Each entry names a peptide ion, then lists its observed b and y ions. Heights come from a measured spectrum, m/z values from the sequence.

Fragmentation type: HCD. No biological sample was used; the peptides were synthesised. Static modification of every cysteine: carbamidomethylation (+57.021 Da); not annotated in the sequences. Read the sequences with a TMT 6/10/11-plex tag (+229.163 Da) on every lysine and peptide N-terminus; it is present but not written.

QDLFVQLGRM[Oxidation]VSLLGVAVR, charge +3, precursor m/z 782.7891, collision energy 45
120.081   45 (imm F)
175.119   91 (y1)
274.187   6 (y2)
345.224   9 (y3)
358.229   26 (b1)
444.293   4 (y4)
473.256   100 (b2)
501.314   19 (y5)
586.340   65 (b3)
614.398   19 (y6)
643.875   6 (b9^2)
727.482   17 (y7)
733.408   95 (b4)
810.443   3 (b12^2)
814.515   30 (y8)
832.477   43 (b5)
913.583   20 (y9)
960.535   33 (b6)
1073.619   10 (b7)
1130.641   7 (b8)

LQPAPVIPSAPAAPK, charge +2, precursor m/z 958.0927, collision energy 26
343.254   25 (b1)
471.313   83 (b2)
473.328   100 (y2)
544.366   17 (y3)
639.403   42 (b4)
712.456   42 (y5)
722.940   8 (y13^2)
835.524   17 (b6)
948.608   58 (b7)
967.577   58 (y8)
1203.730   17 (b10)
1276.783   17 (y11)
1442.857   25 (b13)
1444.873   25 (y13)

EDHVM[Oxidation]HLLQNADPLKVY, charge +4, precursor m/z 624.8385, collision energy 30
182.081   7 (y1)
281.150   14 (y2)
306.153   6 (b3^2)
424.776   71 (y5^2)
450.234   32 (b9^3)
474.240   11 (b2)
488.249   76 (b10^3)
497.734   37 (b6^2)
511.928   30 (b11^3)
550.270   63 (b12^3)
554.276   45 (b7^2)
610.818   62 (b8^2)
638.407   47 (y3)
674.848   46 (b9^2)
710.367   9 (b4)
731.869   33 (b10^2)
739.401   26 (b15^3)
751.492   10 (y4)
767.388   30 (b11^2)
824.901   100 (b12^2)
848.544   89 (y5)
963.571   12 (y6)

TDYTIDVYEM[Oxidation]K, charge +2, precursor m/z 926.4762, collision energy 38
331.218   18 (b1)
376.276   33 (y1)
446.245   90 (b2)
523.311   5 (y2)
609.308   28 (b3)
652.354   5 (y3)
710.356   36 (b4)
823.440   16 (b5)
914.485   7 (y5)
938.467   100 (b6)
1037.535   30 (b7)
1200.599   15 (b8)
1329.641   16 (b9)

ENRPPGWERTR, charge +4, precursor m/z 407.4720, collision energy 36
175.119   59 (y1)
216.638   17 (y3^2)
276.167   17 (y2)
315.182   38 (b3^2)
333.510   5 (y8^3)
359.213   29 (b1)
363.708   10 (b4^2)
374.198   5 (y5^2)
402.709   18 (y6^2)
423.558   35 (y10^3)
440.746   37 (b6^2)
451.236   100 (y7^2)
473.256   13 (b2)
484.923   4 (b10^3)
499.762   51 (y8^2)
533.785   9 (b7^2)
598.307   7 (b8^2)
629.357   4 (b3)
901.464   7 (y7)

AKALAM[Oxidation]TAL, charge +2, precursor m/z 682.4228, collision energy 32
132.102   3 (y1)
203.139   8 (y2)
301.207   6 (b1)
304.187   5 (y3)
421.797   38 (b4^2)
451.222   3 (y4)
457.315   57 (b5^2)
522.259   1 (y5)
530.833   64 (b6^2)
581.357   100 (b7^2)
616.875   97 (b8^2)
658.465   7 (b2)
729.502   7 (b3)
842.586   13 (b4)
913.624   14 (b5)
1060.659   4 (b6)
1063.638   2 (y8)

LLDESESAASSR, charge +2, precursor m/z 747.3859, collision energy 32
175.119   32 (y1)
262.151   6 (y2)
343.254   69 (b1)
349.183   5 (y3)
420.220   7 (y4)
456.338   32 (b2)
491.257   8 (y5)
571.365   96 (b3)
578.289   41 (y6)
700.408   28 (b4)
707.332   6 (y7)
787.440   15 (b5)
794.364   36 (y8)
916.482   30 (b6)
923.406   100 (y9)
1003.515   20 (b7)
1038.433   45 (y10)
1074.552   22 (b8)
1145.589   23 (b9)
1151.517   68 (y11)
1232.621   10 (b10)

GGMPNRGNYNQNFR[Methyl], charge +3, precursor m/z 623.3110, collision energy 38
189.135   39 (y1)
336.203   9 (y2)
344.213   18 (b2)
421.729   8 (b6^2)
450.246   6 (y3)
475.254   100 (b3)
507.261   25 (b8^2)
578.305   10 (y4)
588.793   15 (b9^2)
591.792   7 (y9^2)
645.814   31 (b10^2)
686.349   21 (b5)
692.347   10 (y5)
697.340   8 (y11^2)
709.843   27 (b11^2)
766.865   33 (b12^2)
855.411   31 (y6)
969.454   9 (y7)
1026.475   41 (y8)

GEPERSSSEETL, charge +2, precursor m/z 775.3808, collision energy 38
132.102   15 (y1)
233.150   37 (y2)
287.192   20 (b1)
362.192   2 (y3)
416.234   100 (b2)
443.235   7 (b6^2)
486.751   7 (b7^2)
513.287   4 (b3)
530.267   7 (b8^2)
594.788   46 (b9^2)
642.330   31 (b4)
659.310   80 (b10^2)
709.833   38 (b11^2)
798.431   3 (b5)
908.432   13 (y8)
972.495   1 (b7)
1037.475   1 (y9)
1134.527   37 (y10)
1188.569   4 (b9)
1317.612   5 (b10)

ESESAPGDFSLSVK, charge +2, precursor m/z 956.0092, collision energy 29
359.213   15 (b1)
376.276   42 (y1)
446.245   3 (b2)
475.344   9 (y2)
562.376   26 (y3)
575.287   28 (b3)
662.319   24 (b4)
675.460   8 (y4)
733.357   96 (b5)
762.492   9 (y5)
909.561   61 (y6)
1002.458   64 (b8)
1024.588   4 (y7)
1081.609   4 (y8)
1178.662   100 (y9)
1236.558   4 (b10)
1249.699   14 (y10)
1336.731   21 (y11)
1349.642   12 (b11)
1436.674   11 (b12)
1535.743   18 (b13)
1552.806   13 (y13)

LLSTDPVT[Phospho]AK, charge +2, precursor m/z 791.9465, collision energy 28
343.254   27 (b1)
376.276   36 (y1)
447.313   33 (y2)
456.338   21 (b2)
543.370   7 (b3)
644.418   4 (b4)
759.445   100 (b5)
824.448   17 (y5)
856.498   2 (b6)
955.566   5 (b7)
1207.617   3 (b9)
1240.639   2 (y9)

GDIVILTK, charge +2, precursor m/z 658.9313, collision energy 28
287.192   7 (b1)
376.276   32 (y1)
402.219   100 (b2)
477.323   41 (y2)
515.303   43 (b3)
590.407   50 (y3)
614.371   64 (b4)
703.492   53 (y4)
727.455   52 (b5)
802.560   35 (y5)
840.539   26 (b6)
915.644   40 (y6)
941.587   11 (b7)
1030.671   5 (y7)

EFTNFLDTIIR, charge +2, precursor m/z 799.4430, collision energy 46
175.119   100 (y1)
288.203   16 (y2)
359.213   73 (b1)
401.287   10 (y3)
502.335   79 (y4)
506.281   37 (b2)
607.329   25 (b3)
617.362   6 (y5)
721.372   71 (b4)
730.446   3 (y6)
868.440   28 (b5)
877.514   3 (y7)
981.524   4 (b6)
991.557   3 (y8)
1092.605   2 (y9)
1096.551   16 (b7)
1197.599   2 (b8)
1239.673   3 (y10)